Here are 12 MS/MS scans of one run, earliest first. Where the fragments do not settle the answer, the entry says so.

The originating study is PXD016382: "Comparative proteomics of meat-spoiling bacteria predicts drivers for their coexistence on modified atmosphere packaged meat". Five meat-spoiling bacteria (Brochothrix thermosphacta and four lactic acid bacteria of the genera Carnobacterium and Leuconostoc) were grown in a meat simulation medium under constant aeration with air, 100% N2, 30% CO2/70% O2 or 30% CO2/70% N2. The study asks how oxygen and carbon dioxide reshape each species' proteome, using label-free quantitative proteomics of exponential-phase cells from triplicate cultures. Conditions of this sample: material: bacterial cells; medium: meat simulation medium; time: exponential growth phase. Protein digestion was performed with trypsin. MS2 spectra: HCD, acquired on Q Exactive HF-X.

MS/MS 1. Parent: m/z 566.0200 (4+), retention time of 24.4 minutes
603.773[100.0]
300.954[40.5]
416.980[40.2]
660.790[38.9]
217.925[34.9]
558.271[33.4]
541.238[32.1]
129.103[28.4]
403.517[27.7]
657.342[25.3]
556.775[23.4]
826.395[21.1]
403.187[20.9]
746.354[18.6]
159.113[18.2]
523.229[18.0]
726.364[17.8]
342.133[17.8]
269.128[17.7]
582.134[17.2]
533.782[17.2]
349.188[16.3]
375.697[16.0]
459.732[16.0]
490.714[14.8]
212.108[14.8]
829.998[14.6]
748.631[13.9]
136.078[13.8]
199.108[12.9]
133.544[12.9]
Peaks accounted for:
ion	m/z
b2-17	199.11
internal PNG	269.13
internal PED	342.13
y3	349.19
y7^2	375.70
y9^2	490.71
b5-17	541.24
b5	558.27
y11^2	603.77
y12^2	660.79
b8	826.40
Putative peptide: KSNNNPNGLNPEDN(+0.98)GKTDSSR with an M+2 precursor
Match confidence: weak

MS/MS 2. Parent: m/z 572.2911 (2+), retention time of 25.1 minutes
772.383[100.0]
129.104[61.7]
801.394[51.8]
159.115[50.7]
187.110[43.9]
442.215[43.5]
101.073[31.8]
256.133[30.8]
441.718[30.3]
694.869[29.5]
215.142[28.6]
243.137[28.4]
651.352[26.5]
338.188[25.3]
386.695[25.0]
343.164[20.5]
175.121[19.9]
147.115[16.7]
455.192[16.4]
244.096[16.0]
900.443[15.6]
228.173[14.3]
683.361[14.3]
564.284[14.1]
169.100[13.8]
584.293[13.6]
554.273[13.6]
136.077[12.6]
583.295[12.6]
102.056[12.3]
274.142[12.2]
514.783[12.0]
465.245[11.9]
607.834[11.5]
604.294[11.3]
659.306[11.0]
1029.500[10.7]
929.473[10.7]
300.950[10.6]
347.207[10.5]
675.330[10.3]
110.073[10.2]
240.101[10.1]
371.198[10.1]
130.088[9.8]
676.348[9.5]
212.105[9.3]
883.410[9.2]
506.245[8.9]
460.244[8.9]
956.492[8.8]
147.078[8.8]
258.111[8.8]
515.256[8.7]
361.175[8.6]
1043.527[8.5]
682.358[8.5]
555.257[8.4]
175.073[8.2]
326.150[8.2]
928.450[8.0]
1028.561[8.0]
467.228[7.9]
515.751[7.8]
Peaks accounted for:
ion	m/z
immonium Q	101.07
immonium E	102.06
immonium H	110.07
immonium Y	136.08
y1	175.12
a2	215.14
b2	243.14
y2	338.19
b3	371.20
y6^2	386.70
y7-18^2	441.72
y7-17^2	442.22
y3	467.23
y8-18^2	506.25
y4	604.29
y5	675.33
b6	676.35
y6	772.38
y7-17	883.41
y7	900.44
Putative peptide: IEQPAHEYR with an M+1 precursor
Match confidence: very strong

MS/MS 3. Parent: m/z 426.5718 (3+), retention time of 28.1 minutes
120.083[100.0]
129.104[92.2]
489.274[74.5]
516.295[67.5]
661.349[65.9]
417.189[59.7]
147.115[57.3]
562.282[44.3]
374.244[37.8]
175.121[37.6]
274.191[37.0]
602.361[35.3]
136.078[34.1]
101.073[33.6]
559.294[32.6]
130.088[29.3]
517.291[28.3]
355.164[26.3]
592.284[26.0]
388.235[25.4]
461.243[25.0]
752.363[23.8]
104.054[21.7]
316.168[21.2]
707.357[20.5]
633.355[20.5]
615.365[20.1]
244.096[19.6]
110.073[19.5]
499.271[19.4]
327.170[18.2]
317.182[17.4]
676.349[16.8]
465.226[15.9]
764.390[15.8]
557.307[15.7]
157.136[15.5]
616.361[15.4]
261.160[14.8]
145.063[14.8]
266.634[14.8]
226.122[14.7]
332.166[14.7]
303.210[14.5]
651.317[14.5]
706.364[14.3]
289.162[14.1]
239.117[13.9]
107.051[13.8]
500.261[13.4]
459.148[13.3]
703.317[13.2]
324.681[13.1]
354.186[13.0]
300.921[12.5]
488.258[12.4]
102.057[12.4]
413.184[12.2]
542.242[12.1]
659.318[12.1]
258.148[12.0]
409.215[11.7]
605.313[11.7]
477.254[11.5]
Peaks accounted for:
ion	m/z
immonium Q	101.07
y1-18	129.10
y1-17	130.09
immonium Y	136.08
y1	147.12
internal DAG	244.10
y3	303.21
b2-17	332.17
y4	374.24
b3	477.25
b8^2	488.26
y5	489.27
y6	602.36
b4	605.31
b5-17	659.32
b5	676.35
Putative peptide: (+57.02)-YKQQAIDAGVK
Match confidence: weak
Lower-ranked matches: YK(+57.02)QQAIDAGVK, very weak

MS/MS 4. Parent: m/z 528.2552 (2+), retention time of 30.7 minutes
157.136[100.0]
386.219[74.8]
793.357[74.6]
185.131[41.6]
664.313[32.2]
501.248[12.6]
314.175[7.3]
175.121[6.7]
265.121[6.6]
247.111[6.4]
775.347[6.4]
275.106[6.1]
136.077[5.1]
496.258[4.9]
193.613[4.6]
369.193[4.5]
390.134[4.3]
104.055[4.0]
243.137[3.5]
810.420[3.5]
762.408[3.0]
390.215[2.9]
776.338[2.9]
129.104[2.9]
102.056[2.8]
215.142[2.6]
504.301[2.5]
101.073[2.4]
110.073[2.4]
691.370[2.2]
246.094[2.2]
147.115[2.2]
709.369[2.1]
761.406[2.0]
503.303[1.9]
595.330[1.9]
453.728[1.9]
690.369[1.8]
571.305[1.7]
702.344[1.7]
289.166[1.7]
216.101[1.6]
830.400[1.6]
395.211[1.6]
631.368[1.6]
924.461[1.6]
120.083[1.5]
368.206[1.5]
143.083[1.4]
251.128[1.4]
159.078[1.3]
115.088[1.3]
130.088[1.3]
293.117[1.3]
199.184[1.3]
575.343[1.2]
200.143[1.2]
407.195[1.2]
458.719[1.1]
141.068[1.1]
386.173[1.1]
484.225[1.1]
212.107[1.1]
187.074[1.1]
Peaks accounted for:
ion	m/z
immonium M	104.06
immonium Y	136.08
y1	175.12
b2	246.09
y5-18^2	289.17
y3	395.21
y8-18^2	453.73
y4	496.26
y5	595.33
y6-18	691.37
y6	709.37
y7	810.42
y8	924.46
Putative peptide: MNTNVTYGR
Match confidence: strong

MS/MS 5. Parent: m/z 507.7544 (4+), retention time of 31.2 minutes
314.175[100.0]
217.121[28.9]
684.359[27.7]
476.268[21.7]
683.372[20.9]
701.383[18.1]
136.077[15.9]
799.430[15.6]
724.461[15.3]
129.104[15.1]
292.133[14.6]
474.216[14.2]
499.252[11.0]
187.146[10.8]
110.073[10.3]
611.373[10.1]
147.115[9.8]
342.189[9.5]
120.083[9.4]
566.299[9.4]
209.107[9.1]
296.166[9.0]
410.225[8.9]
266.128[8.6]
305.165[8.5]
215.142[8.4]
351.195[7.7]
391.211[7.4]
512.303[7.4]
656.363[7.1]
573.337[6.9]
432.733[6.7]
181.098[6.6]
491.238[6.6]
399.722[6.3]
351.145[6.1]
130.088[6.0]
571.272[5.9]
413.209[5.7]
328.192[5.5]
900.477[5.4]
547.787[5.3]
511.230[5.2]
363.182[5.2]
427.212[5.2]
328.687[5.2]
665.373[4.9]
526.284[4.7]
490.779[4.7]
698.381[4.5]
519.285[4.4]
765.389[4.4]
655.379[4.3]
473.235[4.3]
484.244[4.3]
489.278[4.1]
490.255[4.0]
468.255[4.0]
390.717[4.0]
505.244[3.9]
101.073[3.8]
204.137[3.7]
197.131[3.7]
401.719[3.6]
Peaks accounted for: nothing assigned
Putative peptide: unidentified

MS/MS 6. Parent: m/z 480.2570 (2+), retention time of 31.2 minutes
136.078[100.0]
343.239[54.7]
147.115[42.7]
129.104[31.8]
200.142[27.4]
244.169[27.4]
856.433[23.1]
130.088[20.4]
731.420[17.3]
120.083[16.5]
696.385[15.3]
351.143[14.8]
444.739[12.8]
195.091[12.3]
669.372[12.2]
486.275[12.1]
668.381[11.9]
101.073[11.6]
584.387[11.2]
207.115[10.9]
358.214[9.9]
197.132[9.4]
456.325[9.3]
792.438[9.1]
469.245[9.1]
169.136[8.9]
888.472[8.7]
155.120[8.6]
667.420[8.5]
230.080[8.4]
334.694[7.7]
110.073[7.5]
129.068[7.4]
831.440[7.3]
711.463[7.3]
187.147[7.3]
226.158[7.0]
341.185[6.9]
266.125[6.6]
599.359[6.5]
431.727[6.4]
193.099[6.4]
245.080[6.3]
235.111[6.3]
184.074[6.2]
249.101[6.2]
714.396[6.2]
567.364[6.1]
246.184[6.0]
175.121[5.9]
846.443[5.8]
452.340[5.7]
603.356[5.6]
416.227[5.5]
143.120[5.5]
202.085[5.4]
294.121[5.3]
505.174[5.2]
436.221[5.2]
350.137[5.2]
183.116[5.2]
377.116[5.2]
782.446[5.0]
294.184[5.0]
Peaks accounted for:
ion	m/z
a2	101.07
b2	129.07
y1-18	129.10
y1-17	130.09
immonium Y	136.08
y1	147.12
y2-18	226.16
y2	244.17
y6^2	334.69
y3-17	341.19
y3	358.21
y7^2	416.23
y8-17^2	436.22
y8^2	444.74
y4-17	469.25
y4	486.28
y5	599.36
y6	668.38
y7	831.44
y8	888.47
Putative peptide: AGYS(-18.01)LQNPK
Match confidence: strong

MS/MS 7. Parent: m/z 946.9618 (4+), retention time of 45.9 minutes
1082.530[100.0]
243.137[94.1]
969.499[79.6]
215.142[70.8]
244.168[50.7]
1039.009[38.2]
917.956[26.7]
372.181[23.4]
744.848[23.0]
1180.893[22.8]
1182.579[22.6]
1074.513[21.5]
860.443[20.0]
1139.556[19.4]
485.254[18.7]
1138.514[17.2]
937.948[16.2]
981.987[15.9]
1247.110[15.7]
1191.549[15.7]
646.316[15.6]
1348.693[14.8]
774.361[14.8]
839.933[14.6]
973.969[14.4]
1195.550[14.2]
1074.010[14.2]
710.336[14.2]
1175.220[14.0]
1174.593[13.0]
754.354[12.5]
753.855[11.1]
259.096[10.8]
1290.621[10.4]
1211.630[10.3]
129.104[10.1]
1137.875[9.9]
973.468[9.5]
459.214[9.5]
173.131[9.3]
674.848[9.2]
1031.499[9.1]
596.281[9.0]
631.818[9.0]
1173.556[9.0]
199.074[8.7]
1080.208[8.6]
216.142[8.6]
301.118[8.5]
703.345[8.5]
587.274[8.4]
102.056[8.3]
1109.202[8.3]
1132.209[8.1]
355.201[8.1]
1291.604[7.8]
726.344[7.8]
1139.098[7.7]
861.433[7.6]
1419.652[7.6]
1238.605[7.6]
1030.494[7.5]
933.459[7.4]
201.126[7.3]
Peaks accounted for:
ion	m/z
immonium E	102.06
y1-18	129.10
internal SL-28	173.13
internal SL	201.13
a2	215.14
b2	243.14
y2	244.17
internal EE	259.10
y3-18	355.20
b3	372.18
b4	459.21
y8^2	485.25
b11-18^2	587.27
b11^2	596.28
y11^2	674.85
b13^2	710.34
internal PEEIQE	726.34
b14-18^2	744.85
b14^2	753.86
b14^2 isotope	754.35
b7	774.36
y15^2	860.44
y16^2	917.96
y8	969.50
y17-17^2	973.47
y17-17^2 isotope	973.97
y17^2	981.99
y18-17^2	1030.49
y18^2	1039.01
y19-17^2	1074.01
y19-17^2 isotope	1074.51
y19^2	1082.53
y31^3	1137.88
y32^3	1180.89
y21^2	1182.58
b11	1191.55
y10	1211.63
y22-17^2	1238.61
y22^2	1247.11
b12	1290.62
y11	1348.69
b13	1419.65
Putative peptide: IEESSEVSKDSVESLSNQDNSAVHEIPEEIQEPK with an M+2 precursor
Match confidence: very strong

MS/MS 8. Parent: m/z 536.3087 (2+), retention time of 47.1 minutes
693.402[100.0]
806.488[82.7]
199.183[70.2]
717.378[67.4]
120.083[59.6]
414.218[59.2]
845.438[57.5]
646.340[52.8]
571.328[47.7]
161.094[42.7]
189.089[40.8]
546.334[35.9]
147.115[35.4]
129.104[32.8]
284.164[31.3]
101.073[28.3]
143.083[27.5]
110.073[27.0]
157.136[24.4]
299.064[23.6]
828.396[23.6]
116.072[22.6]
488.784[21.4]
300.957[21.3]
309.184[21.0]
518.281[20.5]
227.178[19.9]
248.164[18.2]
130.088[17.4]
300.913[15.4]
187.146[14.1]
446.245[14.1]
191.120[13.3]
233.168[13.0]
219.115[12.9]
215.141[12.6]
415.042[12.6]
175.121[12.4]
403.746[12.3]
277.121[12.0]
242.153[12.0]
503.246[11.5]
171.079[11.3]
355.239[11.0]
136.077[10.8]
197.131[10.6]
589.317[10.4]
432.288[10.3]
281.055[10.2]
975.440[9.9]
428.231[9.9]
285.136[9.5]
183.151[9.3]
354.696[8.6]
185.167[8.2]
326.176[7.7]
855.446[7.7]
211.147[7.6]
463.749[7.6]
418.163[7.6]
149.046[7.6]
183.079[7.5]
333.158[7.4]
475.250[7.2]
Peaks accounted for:
ion	m/z
immonium Q	101.07
immonium F	120.08
y1	175.12
a2	199.18
b2	227.18
b3	355.24
y4	518.28
y5	589.32
y6	646.34
y7	717.38
y8	845.44
Putative peptide: LIQAGAN(-17.03)VFR
Match confidence: moderate

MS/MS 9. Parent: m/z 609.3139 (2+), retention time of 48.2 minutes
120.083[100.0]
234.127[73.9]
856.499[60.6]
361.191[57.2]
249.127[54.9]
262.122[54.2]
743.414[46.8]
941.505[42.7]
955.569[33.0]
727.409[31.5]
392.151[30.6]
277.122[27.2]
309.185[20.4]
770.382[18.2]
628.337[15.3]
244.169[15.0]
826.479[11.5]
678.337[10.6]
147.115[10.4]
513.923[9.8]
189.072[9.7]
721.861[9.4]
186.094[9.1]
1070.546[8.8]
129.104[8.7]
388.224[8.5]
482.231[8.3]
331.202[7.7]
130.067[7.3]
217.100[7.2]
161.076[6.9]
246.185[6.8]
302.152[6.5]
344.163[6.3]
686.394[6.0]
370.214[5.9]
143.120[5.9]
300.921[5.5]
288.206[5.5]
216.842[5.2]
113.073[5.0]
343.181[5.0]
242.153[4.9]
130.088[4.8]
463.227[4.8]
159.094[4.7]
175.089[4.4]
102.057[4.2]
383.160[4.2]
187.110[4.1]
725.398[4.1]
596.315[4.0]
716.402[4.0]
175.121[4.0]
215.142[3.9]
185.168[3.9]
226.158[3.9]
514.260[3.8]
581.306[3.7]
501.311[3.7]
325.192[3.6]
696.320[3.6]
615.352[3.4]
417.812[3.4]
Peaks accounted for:
ion	m/z
immonium E	102.06
immonium F	120.08
y1-18	129.10
y1-17	130.09
y1	147.12
y2	246.19
a2	249.13
b2	277.12
internal D(-18.01)GVE	383.16
b3	392.15
y6	628.34
y7	727.41
y8	826.48
y9	941.51
y10	1070.55
Putative peptide: FEDVVD(-18.01)GVEVK
Match confidence: weak
Lower-ranked matches: FEDVVDGVE(-18.01)VK, very weak

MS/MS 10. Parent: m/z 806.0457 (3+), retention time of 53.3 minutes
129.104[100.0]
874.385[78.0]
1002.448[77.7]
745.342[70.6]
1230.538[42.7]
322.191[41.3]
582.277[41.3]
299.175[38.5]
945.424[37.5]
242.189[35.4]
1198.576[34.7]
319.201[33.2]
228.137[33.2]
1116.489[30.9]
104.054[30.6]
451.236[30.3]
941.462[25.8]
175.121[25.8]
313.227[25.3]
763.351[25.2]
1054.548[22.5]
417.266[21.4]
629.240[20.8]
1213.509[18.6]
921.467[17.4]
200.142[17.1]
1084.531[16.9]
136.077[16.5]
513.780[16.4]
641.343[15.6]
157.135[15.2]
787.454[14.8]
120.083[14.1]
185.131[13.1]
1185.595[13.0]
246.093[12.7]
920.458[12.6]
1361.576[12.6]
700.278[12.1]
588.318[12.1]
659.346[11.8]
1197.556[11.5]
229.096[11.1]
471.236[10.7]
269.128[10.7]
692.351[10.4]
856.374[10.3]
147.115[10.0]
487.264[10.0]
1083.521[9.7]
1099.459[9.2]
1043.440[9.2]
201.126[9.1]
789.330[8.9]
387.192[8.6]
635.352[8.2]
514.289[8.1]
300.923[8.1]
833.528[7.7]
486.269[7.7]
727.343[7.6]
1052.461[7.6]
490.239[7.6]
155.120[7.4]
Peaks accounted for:
ion	m/z
immonium M	104.05
immonium F	120.08
immonium Y	136.08
y1	175.12
internal KA	200.14
internal NN	229.10
b2	242.19
internal NM	246.09
internal PGN	269.13
b3	313.23
y2	322.19
y3	451.24
b9^2	471.24
y4	582.28
internal PGNMND	629.24
b14-17^2	727.34
y5	745.34
y6-18	856.37
y6	874.39
b9	941.46
y7	945.42
y8	1002.45
y18-17^2	1043.44
b10	1054.55
y9-17	1099.46
y9	1116.49
b11	1185.60
y10-17	1213.51
y10	1230.54
y11	1361.58
Putative peptide: LKAPGNMNDLMNNGAEYMEFR with an M+1 precursor
Match confidence: very strong

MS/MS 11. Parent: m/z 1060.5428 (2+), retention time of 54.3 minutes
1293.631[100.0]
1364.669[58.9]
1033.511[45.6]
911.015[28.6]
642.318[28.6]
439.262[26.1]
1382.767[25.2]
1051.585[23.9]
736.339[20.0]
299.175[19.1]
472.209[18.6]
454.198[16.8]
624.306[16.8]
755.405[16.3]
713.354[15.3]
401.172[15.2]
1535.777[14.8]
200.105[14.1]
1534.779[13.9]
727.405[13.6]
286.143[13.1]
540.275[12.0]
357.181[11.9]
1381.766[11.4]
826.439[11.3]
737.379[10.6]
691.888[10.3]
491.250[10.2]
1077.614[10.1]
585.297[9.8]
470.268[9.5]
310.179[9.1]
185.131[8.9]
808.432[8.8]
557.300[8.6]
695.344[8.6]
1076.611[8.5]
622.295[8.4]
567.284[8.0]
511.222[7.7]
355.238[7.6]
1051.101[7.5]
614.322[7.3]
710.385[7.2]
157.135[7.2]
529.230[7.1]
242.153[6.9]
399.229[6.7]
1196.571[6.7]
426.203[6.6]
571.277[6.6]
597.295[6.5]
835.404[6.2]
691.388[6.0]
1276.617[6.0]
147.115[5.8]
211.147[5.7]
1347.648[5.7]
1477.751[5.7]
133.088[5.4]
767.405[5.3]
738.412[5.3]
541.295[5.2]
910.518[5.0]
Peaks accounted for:
ion	m/z
y1	147.12
a2	157.14
b2	185.13
b3	242.15
internal LGD	286.14
internal LGIA	355.24
b4	357.18
internal DLGI	399.23
internal LGDD	401.17
b5-18	454.20
b5	472.21
y5	491.25
a6	557.30
b6-18	567.28
b6	585.30
a7	614.32
y6	622.30
b7-18	624.31
b7	642.32
a8	727.41
y7	736.34
b8	755.41
b9-18	808.43
b9	826.44
y8	835.40
y10	1033.51
y11	1196.57
y12	1293.63
y13-17	1347.65
y13	1364.67
y14	1477.75
y15	1534.78
y15 isotope	1535.78
Putative peptide: ALGDDLGIAPYPTVNMGTGEK with an M+1 precursor
Match confidence: very strong

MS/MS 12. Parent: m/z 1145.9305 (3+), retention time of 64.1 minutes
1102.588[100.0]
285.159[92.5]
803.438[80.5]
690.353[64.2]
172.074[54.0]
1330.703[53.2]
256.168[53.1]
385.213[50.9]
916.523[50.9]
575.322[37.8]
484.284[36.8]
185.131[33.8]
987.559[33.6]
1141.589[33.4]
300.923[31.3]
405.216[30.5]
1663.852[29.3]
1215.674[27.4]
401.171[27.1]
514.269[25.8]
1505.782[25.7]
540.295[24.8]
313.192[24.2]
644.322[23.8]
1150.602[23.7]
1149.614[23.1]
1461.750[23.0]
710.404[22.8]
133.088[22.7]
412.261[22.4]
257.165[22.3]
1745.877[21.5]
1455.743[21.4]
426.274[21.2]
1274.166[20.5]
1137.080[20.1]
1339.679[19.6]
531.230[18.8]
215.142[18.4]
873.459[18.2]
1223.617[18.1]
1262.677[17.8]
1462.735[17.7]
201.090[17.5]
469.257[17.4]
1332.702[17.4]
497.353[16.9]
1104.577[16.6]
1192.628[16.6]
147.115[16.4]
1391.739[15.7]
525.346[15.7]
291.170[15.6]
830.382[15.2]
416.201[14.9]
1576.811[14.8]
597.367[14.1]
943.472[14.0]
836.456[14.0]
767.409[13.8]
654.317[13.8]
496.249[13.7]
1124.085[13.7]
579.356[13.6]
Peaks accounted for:
ion	m/z
y1	147.12
b2	185.13
b3	256.17
b5	426.27
y5	469.26
a6	497.35
b6	525.35
y6	540.30
y8	710.40
y22^2	1141.59
Putative peptide: ALALGVTMMTYPEAVQEQIM(+15.99)QTTSIAVAGAHGK with an M+2 precursor
Match confidence: strong